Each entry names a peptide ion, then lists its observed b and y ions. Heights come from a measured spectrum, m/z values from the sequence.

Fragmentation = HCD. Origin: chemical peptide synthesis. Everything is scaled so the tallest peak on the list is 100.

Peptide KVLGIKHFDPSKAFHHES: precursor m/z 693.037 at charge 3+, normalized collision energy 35
> 106.050 | 4 (y1)
> 228.171 | 17 (b2)
> 341.255 | 12 (b3)
> 372.151 | 100 (y3)
> 388.761 | 3 (b7^2+)
> 398.276 | 4 (b4)
> 428.209 | 7 (y7^2+)
> 462.295 | 4 (b8^2+)
> 471.725 | 7 (y8^2+)
> 509.210 | 43 (y4)
> 511.360 | 18 (b5)
> 519.808 | 20 (b9^2+)
> 520.251 | 39 (y9^2+)
> 568.335 | 2 (b10^2+)
> 611.851 | 2 (b11^2+)
> 639.455 | 10 (b6)
> 656.279 | 18 (y5)
> 719.829 | 13 (y12^2+)
> 727.316 | 26 (y6)
> 776.514 | 3 (b7)
> 783.876 | 6 (y13^2+)
> 853.480 | 4 (b15^2+)
> 855.411 | 10 (y7)
> 868.929 | 10 (y15^2+)
> 923.583 | 4 (b8)
> 925.471 | 22 (y16^2+)
> 942.443 | 15 (y8)
> 975.005 | 5 (y17^2+)
> 1038.609 | 29 (b9)
> 1039.496 | 61 (y9)
> 1154.522 | 10 (y10)
> 1222.694 | 2 (b11)
> 1301.591 | 9 (y11)
> 1438.650 | 4 (y12)

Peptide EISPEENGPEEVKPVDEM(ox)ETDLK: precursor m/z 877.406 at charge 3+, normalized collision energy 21
> 147.113 | 1 (y1)
> 243.134 | 20 (b2)
> 260.197 | 6 (y2)
> 330.166 | 16 (b3)
> 375.224 | 1 (y3)
> 498.713 | 1 (y8^2+)
> 556.261 | 1 (b5)
> 596.774 | 8 (y10^2+)
> 605.314 | 1 (y5)
> 660.821 | 12 (y11^2+)
> 685.304 | 3 (b6)
> 710.355 | 5 (y12^2+)
> 752.349 | 1 (y6)
> 768.365 | 100 (b14^2+)
> 774.877 | 4 (y13^2+)
> 799.347 | 2 (b7)
> 875.413 | 1 (b16^2+)
> 881.392 | 2 (y7)
> 887.924 | 10 (y15^2+)
> 916.435 | 24 (y16^2+)
> 973.457 | 24 (y17^2+)
> 996.419 | 2 (y8)
> 1037.978 | 13 (y18^2+)
> 1082.464 | 1 (b10)
> 1102.499 | 6 (y19^2+)
> 1151.026 | 66 (y20^2+)
> 1192.540 | 10 (y10)
> 1194.542 | 53 (y21^2+)
> 1211.506 | 1 (b11)
> 1310.575 | 2 (b12)
> 1320.635 | 1 (y11)
> 1438.670 | 1 (b13)

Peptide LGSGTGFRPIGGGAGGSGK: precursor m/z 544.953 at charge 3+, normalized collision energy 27
> 147.113 | 2 (y1)
> 171.113 | 28 (b2)
> 204.134 | 2 (y2)
> 238.627 | 1 (y6^2+)
> 258.145 | 8 (b3)
> 267.138 | 1 (y7^2+)
> 291.166 | 1 (y3)
> 295.648 | 1 (y8^2+)
> 315.166 | 2 (b4)
> 324.159 | 1 (y9^2+)
> 348.188 | 1 (y4)
> 388.706 | 1 (b8^2+)
> 405.209 | 3 (y5)
> 416.214 | 3 (b5)
> 429.227 | 2 (y11^2+)
> 437.233 | 1 (b9^2+)
> 473.235 | 1 (b6)
> 476.246 | 7 (y6)
> 493.775 | 1 (b10^2+)
> 507.278 | 6 (y12^2+)
> 522.285 | 1 (b11^2+)
> 579.307 | 1 (b13^2+)
> 580.812 | 10 (y13^2+)
> 590.289 | 2 (y8)
> 609.323 | 49 (y14^2+)
> 647.311 | 7 (y9)
> 659.847 | 23 (y15^2+)
> 688.357 | 38 (y16^2+)
> 715.363 | 1 (b17^2+)
> 731.873 | 68 (y17^2+)
> 743.873 | 1 (b18^2+)
> 760.384 | 100 (y18^2+)
> 760.395 | 100 (y10)
> 776.405 | 1 (b8)
> 857.448 | 2 (y11)
> 873.458 | 1 (b9)

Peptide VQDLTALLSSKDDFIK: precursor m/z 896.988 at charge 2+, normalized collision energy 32
> 147.113 | 25 (y1)
> 228.134 | 49 (b2)
> 260.197 | 10 (y2)
> 343.161 | 100 (b3)
> 407.265 | 10 (y3)
> 456.245 | 10 (b4)
> 522.292 | 16 (y4)
> 557.293 | 7 (b5)
> 618.845 | 4 (y11^2+)
> 628.330 | 16 (b6)
> 637.319 | 14 (y5)
> 669.369 | 5 (y12^2+)
> 693.859 | 3 (b13^2+)
> 725.911 | 10 (y13^2+)
> 741.414 | 11 (b7)
> 765.414 | 14 (y6)
> 783.425 | 10 (y14^2+)
> 847.454 | 10 (y15^2+)
> 852.446 | 25 (y7)
> 854.498 | 5 (b8)
> 939.478 | 77 (y8)
> 1052.562 | 69 (y9)
> 1165.646 | 56 (y10)
> 1236.683 | 64 (y11)
> 1337.731 | 58 (y12)
> 1386.711 | 7 (b13)
> 1450.815 | 9 (y13)
> 1533.780 | 4 (b14)
> 1565.842 | 36 (y14)

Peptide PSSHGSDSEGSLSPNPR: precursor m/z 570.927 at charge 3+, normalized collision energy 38
> 175.119 | 19 (y1)
> 185.092 | 13 (b2)
> 242.137 | 16 (y4^2+)
> 272.172 | 27 (y2)
> 277.122 | 2 (b6^2+)
> 285.653 | 3 (y5^2+)
> 334.635 | 11 (b7^2+)
> 378.151 | 9 (b8^2+)
> 386.215 | 11 (y3)
> 409.183 | 8 (b4)
> 442.673 | 9 (b9^2+)
> 471.183 | 14 (b10^2+)
> 483.267 | 91 (y4)
> 514.699 | 6 (b11^2+)
> 570.299 | 100 (y5)
> 668.263 | 13 (b7)
> 683.383 | 25 (y6)
> 755.295 | 7 (b8)
> 770.416 | 12 (y7)
> 827.437 | 20 (y8)
> 884.338 | 3 (b9)
> 941.360 | 8 (b10)
> 1028.392 | 13 (b11)
> 1043.512 | 5 (y10)

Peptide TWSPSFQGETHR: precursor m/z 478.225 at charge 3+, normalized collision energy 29
> 175.119 | 20 (y1)
> 207.116 | 9 (y3^2+)
> 288.134 | 44 (b2)
> 312.178 | 8 (y2)
> 364.178 | 3 (y6^2+)
> 375.166 | 7 (b3)
> 413.226 | 11 (y3)
> 437.712 | 5 (y7^2+)
> 481.228 | 13 (y8^2+)
> 529.754 | 54 (y9^2+)
> 542.268 | 8 (y4)
> 559.251 | 7 (b5)
> 573.270 | 100 (y10^2+)
> 599.290 | 45 (y5)
> 727.348 | 20 (y6)
> 874.417 | 9 (y7)
> 961.449 | 13 (y8)

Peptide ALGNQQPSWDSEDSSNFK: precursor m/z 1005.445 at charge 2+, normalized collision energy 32
> 147.113 | 4 (y1)
> 185.128 | 12 (b2)
> 242.150 | 3 (b3)
> 294.181 | 7 (y2)
> 356.193 | 12 (b4)
> 408.224 | 6 (y3)
> 484.251 | 18 (b5)
> 495.256 | 8 (y4)
> 582.288 | 19 (y5)
> 612.310 | 9 (b6)
> 697.315 | 12 (y6)
> 699.794 | 5 (y12^2+)
> 826.358 | 5 (y7)
> 913.385 | 22 (y16^2+)
> 913.390 | 22 (y8)
> 1028.417 | 19 (y9)
> 1214.496 | 11 (y10)
> 1301.528 | 9 (y11)
> 1398.581 | 100 (y12)

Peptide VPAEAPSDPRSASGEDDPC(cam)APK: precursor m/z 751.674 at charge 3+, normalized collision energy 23
> 197.128 | 2 (b2)
> 244.166 | 2 (y2)
> 268.166 | 1 (b3)
> 397.208 | 2 (b4)
> 468.245 | 6 (b5)
> 572.286 | 9 (y5)
> 687.313 | 1 (y6)
> 743.833 | 100 (y14^2+)
> 767.357 | 31 (b8)
> 783.855 | 1 (b16^2+)
> 841.369 | 7 (b17^2+)
> 893.389 | 14 (y17^2+)
> 928.908 | 6 (y18^2+)
> 993.429 | 3 (y19^2+)
> 1005.429 | 1 (b20^2+)
> 1028.948 | 7 (y20^2+)
> 1077.474 | 2 (y21^2+)

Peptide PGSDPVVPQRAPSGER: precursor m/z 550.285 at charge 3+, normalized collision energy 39
> 155.081 | 21 (b2)
> 175.119 | 27 (y1)
> 181.095 | 3 (y3^2+)
> 242.114 | 8 (b3)
> 357.140 | 19 (b4)
> 448.215 | 1 (y4)
> 454.193 | 1 (b5)
> 499.262 | 17 (y9^2+)
> 545.268 | 4 (y5)
> 548.797 | 6 (y10^2+)
> 553.262 | 1 (b6)
> 598.331 | 4 (y11^2+)
> 616.305 | 3 (y6)
> 646.857 | 100 (y12^2+)
> 704.371 | 2 (y13^2+)
> 747.887 | 4 (y14^2+)
> 776.397 | 17 (y15^2+)
> 997.517 | 2 (y9)